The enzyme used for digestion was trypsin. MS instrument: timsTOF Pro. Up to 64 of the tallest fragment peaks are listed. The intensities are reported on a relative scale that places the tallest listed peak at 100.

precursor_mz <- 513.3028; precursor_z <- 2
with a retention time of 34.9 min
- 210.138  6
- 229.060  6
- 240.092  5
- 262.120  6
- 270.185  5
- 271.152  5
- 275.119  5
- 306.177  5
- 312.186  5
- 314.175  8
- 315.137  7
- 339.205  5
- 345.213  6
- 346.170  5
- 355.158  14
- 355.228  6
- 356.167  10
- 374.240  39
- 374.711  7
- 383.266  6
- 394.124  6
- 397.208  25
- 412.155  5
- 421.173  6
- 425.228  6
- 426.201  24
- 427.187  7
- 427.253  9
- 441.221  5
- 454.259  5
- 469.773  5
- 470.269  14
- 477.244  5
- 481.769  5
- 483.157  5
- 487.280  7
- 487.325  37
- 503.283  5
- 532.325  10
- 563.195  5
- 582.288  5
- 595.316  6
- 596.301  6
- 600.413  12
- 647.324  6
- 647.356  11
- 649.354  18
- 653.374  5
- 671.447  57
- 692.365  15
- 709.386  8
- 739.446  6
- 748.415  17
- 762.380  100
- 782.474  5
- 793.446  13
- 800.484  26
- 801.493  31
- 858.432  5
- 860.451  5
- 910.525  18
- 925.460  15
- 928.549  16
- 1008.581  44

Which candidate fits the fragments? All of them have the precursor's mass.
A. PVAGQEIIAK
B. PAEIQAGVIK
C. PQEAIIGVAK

Final answer: C, PQEAIIGVAK.

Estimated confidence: 99%
Labelled peaks: 355.158 -> b3; 374.240 -> y4; 383.266 -> internal IIGV; 426.201 -> b4; 487.325 -> y5; 600.413 -> y6; 671.447 -> y7; 692.365 -> b7-NH3; 709.386 -> b7; 782.474 -> y8-H2O; 800.484 -> y8; 910.525 -> y9-H2O; 928.549 -> y9